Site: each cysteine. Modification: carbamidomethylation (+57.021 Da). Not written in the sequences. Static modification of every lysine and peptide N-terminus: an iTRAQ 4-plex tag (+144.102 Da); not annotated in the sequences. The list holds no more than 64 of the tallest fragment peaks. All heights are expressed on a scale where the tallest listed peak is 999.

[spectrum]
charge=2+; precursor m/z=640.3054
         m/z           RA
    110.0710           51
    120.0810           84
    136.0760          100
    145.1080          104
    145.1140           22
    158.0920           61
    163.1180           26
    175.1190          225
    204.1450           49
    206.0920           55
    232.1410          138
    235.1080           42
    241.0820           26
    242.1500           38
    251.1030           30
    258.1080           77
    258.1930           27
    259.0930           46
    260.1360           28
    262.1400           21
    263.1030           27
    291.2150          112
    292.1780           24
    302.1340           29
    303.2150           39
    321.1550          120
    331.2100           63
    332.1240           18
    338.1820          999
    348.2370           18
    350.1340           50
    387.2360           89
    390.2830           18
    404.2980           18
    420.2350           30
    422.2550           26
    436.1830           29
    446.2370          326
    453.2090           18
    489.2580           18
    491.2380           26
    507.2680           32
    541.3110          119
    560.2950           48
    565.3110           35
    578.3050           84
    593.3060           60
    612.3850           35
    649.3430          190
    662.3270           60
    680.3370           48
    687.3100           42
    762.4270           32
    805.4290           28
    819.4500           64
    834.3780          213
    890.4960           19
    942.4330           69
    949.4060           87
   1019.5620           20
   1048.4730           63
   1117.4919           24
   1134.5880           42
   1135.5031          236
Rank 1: SVDFSFDYR
How sure: firm
Mods: only the fixed ones; Formula: C56[13C]3H82N13[15N]O18; Monoisotopic mass: 1278.6003 Da; Precursor error: -3.1 ppm; Cleavages seen: 8 of 8; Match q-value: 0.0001; Source protein: Protein disulfide-isomerase A4 (Pdia4, P08003); Position in protein: 413-421; Taxon: Mus musculus; Neutral mass: 1278.596 Da; Cleavage: one end was not made by the enzyme; Order taken from the database: none
Ion assignments: 120.0810: F immonium | 136.0760: Y immonium | 145.1080: whole tag | 158.0920: y1-NH3 | 175.1190: y1 | 204.1450: a1 | 232.1410: b1 | 235.1080: int FS | 263.1030: int DF | 303.2150: a2 | 321.1550: y2-NH3 | 331.2100: b2 | 332.1240: int DFS-H2O | 338.1820: y2 | 350.1340: int DFS | 436.1830: y3-NH3 | 446.2370: b3 | 453.2090: y3 | 565.3110: a4 | 593.3060: b4 | 662.3270: b5-H2O | 680.3370: b5 | 687.3100: y5 | 834.3780: y6 | 942.4330: b7 | 949.4060: y7 | 1048.4730: y8

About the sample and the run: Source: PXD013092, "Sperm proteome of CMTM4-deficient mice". The sample was prepared from Mus musculus. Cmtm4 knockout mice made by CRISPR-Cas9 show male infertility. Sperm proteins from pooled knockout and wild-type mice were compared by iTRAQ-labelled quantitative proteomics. Experimental condition: material: sperm; itraq mix: Cmtm4 knockout and wild type. Proteolytic enzyme: trypsin. Note that the instrument was Q Exactive.